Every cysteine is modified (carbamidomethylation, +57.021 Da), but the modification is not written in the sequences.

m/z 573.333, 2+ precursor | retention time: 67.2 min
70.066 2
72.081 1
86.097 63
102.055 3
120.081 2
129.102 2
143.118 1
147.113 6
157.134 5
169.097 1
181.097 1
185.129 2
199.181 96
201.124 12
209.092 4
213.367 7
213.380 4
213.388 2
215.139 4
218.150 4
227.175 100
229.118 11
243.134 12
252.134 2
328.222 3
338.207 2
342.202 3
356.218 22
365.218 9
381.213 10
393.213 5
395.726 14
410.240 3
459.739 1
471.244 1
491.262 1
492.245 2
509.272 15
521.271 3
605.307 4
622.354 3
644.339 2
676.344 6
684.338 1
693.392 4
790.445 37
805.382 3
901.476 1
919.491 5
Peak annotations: y1 (147.113) | y2 (218.150) | y3 (381.213) | y4 (509.272) | y5 (622.354) | y6 (693.392) | y7 (790.445) | y7 2+ (395.726) | y8 (919.491) | b2 (227.175) | b3 (356.218) | y1-H2O (129.102) | y2-NH3 (201.124) | y4-H2O (491.262) | y4-NH3 (492.245) | y8-H2O (901.476) | b3-H2O (338.207) | a2 (199.181) | a3 (328.222) | internal AI-CO (157.134) | internal PA (169.097) | internal AI (185.129) | internal LE-CO (215.139) | internal LE (243.134) | internal PAIQ (410.240) | internal PAIQYA (644.339) | imm P (70.066) | imm L/I (86.097) | imm E (102.055)
Potential peptides:
#1 LLEPAIQYAK | 99%
Molecular formula: C54H88N12O15; Share of listed intensity explained: 86%; Backbone bonds with an ion: 8 of 9; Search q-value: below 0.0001; Protein: Transaldolase (CNAG_01984, J9VV89); Protein's organism: Cryptococcus neoformans; Measured neutral mass: 1144.651 Da; Residues whose order the peaks leave open: none
Probably mixed in: DIIEAGACGLK, 2+, precursor 573.79. Ions: b2 (229.118) | b3 (342.202) | b4 (471.244) | y6 (605.307) | y7 (676.344) | y8 (805.382)

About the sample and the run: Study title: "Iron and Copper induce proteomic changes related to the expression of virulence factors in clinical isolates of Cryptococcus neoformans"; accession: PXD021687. Organism: Cryptococcus neoformans VNI. The sample: strain: clinical isolate 2807 (VNI); material: cytoplasmic protein extract of yeast cells; medium: minimal medium. The peptides result from digestion with trypsin. The instrument used was Q Exactive HF.